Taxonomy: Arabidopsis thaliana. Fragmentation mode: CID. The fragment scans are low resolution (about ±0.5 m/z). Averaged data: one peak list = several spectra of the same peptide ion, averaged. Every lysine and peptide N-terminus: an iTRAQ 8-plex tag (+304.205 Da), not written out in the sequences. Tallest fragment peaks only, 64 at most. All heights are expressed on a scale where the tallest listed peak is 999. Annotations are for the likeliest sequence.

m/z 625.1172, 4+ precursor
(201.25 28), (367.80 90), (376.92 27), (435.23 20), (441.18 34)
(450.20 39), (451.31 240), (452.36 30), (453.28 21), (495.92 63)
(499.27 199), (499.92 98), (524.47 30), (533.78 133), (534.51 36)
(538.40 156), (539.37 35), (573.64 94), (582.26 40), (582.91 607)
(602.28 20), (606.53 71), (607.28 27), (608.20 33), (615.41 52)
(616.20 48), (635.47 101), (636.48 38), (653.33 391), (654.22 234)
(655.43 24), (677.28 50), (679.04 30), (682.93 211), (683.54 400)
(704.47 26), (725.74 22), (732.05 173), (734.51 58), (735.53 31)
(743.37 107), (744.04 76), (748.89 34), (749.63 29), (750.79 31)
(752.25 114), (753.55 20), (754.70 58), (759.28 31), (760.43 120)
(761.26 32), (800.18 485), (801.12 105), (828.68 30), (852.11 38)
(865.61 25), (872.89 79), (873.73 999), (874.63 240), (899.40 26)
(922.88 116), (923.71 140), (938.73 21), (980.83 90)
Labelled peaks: 451.31 is y1, 538.40 is y2, 653.33 is y3, 752.25 is y4, 899.40 is y5, 499.27 is b3 2+, 679.04 is b6 2+, 743.37 is b7 2+, 800.18 is b8 2+, 873.73 is b9 2+, 922.88 is b10 2+, 980.83 is b11 2+, 635.47 is y3-H2O, 452.36 is y1 iso1, 539.37 is y2 iso1, 636.48 is y3-H2O iso1
Possible peptides: {"LFKPFDELFVDSK": "99%"}
Elemental formula: C98[13C]21H185N24[15N]3O30
Calculated mass: 2496.4396 Da
Explained intensity: 44%
Backbone bonds with an ion: 8 of 12
Species: Arabidopsis thaliana
Stretches of unproven order: L1-K3, P4-D6